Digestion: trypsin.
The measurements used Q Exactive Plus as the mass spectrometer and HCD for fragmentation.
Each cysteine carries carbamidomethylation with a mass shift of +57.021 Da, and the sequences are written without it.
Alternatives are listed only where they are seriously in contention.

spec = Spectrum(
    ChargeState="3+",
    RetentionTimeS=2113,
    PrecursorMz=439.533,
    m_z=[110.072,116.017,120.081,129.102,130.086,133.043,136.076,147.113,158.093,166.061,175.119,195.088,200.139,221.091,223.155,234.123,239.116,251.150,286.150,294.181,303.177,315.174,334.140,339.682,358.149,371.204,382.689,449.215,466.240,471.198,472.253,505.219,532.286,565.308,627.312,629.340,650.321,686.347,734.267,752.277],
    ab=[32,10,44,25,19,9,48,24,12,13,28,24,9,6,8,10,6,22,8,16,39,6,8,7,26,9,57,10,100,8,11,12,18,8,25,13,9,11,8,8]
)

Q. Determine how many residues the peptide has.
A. Its length is 11 residues.

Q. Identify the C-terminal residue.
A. Arginine [R].

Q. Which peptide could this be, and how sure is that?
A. GHYFCSVYGAR, 0.99

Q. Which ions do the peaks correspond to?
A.
175.12: y(1)
303.18: y(3)
466.24: y(4)
565.31: y(5)
195.09: b(2)
358.15: b(3)
505.22: b(4)
752.28: b(6)
158.09: y(1)-NH3
286.15: y(3)-NH3
449.22: y(4)-NH3
734.27: b(6)-H2O
221.09: int(YG)
110.07: imm. H
120.08: imm. F
133.04: imm. C(cam)
136.08: imm. Y
Probably mixed in: RVDTVDPPYPR (3+), giving b(3) 371.20, b(4) 472.25, y(4) 532.29, y(5) 629.34, b(6) 686.35